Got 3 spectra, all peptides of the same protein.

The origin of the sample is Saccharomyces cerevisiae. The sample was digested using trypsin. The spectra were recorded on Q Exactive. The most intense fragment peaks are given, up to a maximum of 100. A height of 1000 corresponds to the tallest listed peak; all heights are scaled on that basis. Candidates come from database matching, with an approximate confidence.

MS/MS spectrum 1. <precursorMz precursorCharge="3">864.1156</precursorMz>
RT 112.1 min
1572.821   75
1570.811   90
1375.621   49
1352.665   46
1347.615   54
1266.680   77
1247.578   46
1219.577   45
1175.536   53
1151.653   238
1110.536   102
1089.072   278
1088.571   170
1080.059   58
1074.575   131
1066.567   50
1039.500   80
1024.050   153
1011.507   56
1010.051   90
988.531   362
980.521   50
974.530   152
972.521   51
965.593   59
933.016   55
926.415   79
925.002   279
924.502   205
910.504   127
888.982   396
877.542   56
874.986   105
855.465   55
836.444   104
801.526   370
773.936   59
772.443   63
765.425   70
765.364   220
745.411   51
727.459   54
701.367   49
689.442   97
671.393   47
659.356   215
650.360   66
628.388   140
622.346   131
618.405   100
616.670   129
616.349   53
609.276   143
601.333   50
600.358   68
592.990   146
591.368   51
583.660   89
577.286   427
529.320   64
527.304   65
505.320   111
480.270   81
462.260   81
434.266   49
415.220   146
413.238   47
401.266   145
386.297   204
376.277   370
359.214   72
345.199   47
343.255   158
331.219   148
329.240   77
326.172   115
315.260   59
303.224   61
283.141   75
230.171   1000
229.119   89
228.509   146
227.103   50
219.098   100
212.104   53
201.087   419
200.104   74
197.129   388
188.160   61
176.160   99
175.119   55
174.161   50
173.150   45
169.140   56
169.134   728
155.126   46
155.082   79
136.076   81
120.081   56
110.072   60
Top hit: (+229.16)-VK(+229.16)DYRPAEETEAQAEPVEA
Certainty: 99%
Peak assignments: 136.08 = Y immonium | 201.09 = y2-H2O | 219.10 = y2 | 230.17 = intact tag | 326.17 = EPV internal | 329.24 = b1 | 401.27 = b3²⁺ | 415.22 = y4 | 765.43 = b9-NH3²⁺ | 773.94 = b9²⁺ | 801.53 = b3 | 888.98 = b11²⁺ | 924.50 = b12²⁺ | 925.00 = b12²⁺ 13C | 926.42 = y9-NH3 | 988.53 = b13²⁺ | 1024.05 = b14²⁺ | 1080.06 = b15-NH3²⁺ | 1088.57 = b15²⁺ | 1089.07 = b15²⁺ 13C

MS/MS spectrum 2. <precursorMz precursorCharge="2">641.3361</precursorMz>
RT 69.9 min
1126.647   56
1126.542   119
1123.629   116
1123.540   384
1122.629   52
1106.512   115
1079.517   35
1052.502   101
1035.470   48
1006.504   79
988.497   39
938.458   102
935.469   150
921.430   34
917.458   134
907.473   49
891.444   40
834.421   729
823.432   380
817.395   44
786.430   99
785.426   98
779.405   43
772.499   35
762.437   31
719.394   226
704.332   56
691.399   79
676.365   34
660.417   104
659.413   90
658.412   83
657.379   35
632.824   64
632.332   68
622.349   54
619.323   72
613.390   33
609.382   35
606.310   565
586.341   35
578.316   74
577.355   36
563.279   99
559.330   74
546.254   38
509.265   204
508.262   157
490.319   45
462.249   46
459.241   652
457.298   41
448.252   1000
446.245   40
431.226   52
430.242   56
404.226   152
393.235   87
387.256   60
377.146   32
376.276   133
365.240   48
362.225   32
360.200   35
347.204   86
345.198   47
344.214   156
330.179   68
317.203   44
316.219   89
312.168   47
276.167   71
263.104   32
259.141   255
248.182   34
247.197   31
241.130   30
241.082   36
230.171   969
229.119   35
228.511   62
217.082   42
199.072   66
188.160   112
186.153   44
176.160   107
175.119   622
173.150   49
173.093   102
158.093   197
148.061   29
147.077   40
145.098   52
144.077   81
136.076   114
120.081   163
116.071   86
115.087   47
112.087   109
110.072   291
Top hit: (+229.16)-NDFIDTATR
Certainty: 99%
Peak assignments: 112.09 = R-NH3 immonium | 120.08 = F immonium | 145.10 = TA-CO internal | 158.09 = y1-NH3 | 173.09 = TA internal | 175.12 = y1 | 199.07 = DT-H2O internal | 217.08 = DT internal | 229.12 = ID internal | 230.17 = intact tag | 259.14 = y2-NH3 | 263.10 = DF internal | 276.17 = y2 | 316.22 = a1 | 330.18 = y3-NH3 | 344.21 = b1 | 347.20 = y3 | 430.24 = y4-H2O | 431.23 = y4-NH3 | 448.25 = y4 | 459.24 = b2 | 546.25 = y5-NH3 | 563.28 = y5 | 578.32 = a3 | 606.31 = b3 | 632.33 = precursor-H2O²⁺ | 632.82 = precursor-NH3²⁺ | 676.37 = y6 | 691.40 = a4 | 719.39 = b4 | 817.40 = b5-NH3 | 823.43 = y7 | 834.42 = b5 | 907.47 = a6 | 917.46 = b6-H2O | 921.43 = y8-NH3 | 935.47 = b6 | 938.46 = y8 | 988.50 = b7-H2O | 1006.50 = b7

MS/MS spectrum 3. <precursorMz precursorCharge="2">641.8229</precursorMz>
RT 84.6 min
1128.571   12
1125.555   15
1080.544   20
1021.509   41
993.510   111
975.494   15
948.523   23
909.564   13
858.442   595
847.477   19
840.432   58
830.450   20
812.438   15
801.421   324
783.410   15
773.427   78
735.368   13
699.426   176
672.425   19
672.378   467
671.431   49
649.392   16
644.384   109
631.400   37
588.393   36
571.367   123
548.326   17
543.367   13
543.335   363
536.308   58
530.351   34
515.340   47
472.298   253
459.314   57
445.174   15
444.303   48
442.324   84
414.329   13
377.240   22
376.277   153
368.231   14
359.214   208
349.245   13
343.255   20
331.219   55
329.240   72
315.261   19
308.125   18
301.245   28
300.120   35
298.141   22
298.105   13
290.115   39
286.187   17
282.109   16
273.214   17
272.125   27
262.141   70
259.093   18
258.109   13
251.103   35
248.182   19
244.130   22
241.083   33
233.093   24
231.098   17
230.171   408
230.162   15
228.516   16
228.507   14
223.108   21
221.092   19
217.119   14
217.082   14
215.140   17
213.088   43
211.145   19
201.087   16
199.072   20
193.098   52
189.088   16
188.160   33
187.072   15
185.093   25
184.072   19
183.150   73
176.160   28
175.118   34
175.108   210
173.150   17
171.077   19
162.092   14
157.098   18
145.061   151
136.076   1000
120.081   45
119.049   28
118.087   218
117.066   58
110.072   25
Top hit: (+229.16)-ELAEEGYSGV
Certainty: 99%
Peak assignments: 117.07 = SG-CO internal | 118.09 = y1 | 136.08 = Y immonium | 145.06 = SG internal | 157.10 = y2-H2O | 175.11 = y2 | 187.07 = EG internal | 193.10 = GY-CO internal | 201.09 = AE internal | 221.09 = GY internal | 223.11 = YS-CO internal | 230.17 = intact tag | 231.10 = EE-CO internal | 233.09 = YS-H2O internal | 241.08 = EE-H2O internal | 244.13 = y3-H2O | 251.10 = YS internal | 259.09 = EE internal | 262.14 = y3 | 290.12 = GYS-H2O internal | 308.13 = GYS internal | 331.22 = a1 | 359.21 = b1 | 444.30 = a2 | 472.30 = b2 | 515.34 = a3 | 543.34 = b3 | 644.38 = a4 | 672.38 = b4 | 773.43 = a5 | 783.41 = b5-H2O | 801.42 = b5 | 830.45 = a6 | 840.43 = b6-H2O | 858.44 = b6 | 993.51 = a7 | 1021.51 = b7

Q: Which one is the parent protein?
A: Small ribosomal subunit protein uS3 (RPS3, P05750).

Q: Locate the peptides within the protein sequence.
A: ELAEEGYSGV (28-37), NDFIDTATR (165-173), VKDYRPAEETEAQAEPVEA (222-240).

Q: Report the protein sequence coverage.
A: Of the 240 residues in the protein, the peptides cover 38, or 16%.